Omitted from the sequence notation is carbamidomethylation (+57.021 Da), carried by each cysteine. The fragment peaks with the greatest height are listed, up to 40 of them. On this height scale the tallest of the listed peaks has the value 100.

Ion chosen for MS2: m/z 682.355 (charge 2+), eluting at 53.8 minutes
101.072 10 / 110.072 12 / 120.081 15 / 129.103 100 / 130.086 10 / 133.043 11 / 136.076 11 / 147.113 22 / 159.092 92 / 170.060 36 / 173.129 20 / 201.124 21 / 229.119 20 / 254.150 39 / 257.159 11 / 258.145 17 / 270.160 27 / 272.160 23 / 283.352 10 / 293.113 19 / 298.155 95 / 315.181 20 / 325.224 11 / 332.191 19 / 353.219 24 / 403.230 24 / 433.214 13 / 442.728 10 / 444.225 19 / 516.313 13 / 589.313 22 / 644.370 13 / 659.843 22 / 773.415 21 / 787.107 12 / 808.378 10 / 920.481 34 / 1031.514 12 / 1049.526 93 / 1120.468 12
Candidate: WKEFEQLAGQK
Reliability: 0.99
Elemental formula: C63H94N16O18
Matched intensity: 64%
Cleavages seen: 9 of 10
From protein: Spectrin beta chain (sptbn2, A0A8C4DBY1)
Protein positions: 975-985
Residues the ladder does not order: G9-Q10
Matched peaks:
101.072 10 imm(Q) / 110.072 12 unassigned / 120.081 15 imm(F) / 129.103 100 y1-H2O / 130.086 10 y1-NH3 / 133.043 11 unassigned / 136.076 11 unassigned / 147.113 22 y1 / 159.092 92 imm(W) / 170.060 36 unassigned / 173.129 20 unassigned / 201.124 21 unassigned / 229.119 20 unassigned / 254.150 39 unassigned / 257.159 11 y2-H2O / 258.145 17 y2-NH3 / 270.160 27 unassigned / 272.160 23 unassigned / 283.352 10 unassigned / 293.113 19 unassigned / 298.155 95 b2-NH3 / 315.181 20 b2 / 325.224 11 unassigned / 332.191 19 y3 / 353.219 24 unassigned / 403.230 24 y4 / 433.214 13 unassigned / 442.728 10 unassigned / 444.225 19 b3 / 516.313 13 y5 / 589.313 22 y10²⁺ / 644.370 13 y6 / 659.843 22 unassigned / 773.415 21 y7 / 787.107 12 unassigned / 808.378 10 unassigned / 920.481 34 y8 / 1031.514 12 y9-H2O / 1049.526 93 y9 / 1120.468 12 unassigned

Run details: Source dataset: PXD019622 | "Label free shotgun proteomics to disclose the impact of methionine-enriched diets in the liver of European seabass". Species sampled: Dicentrarchus labrax. Sample details: material: liver; time: 85 days of feeding. Digestion protease: trypsin. Analysis was carried out on Q Exactive.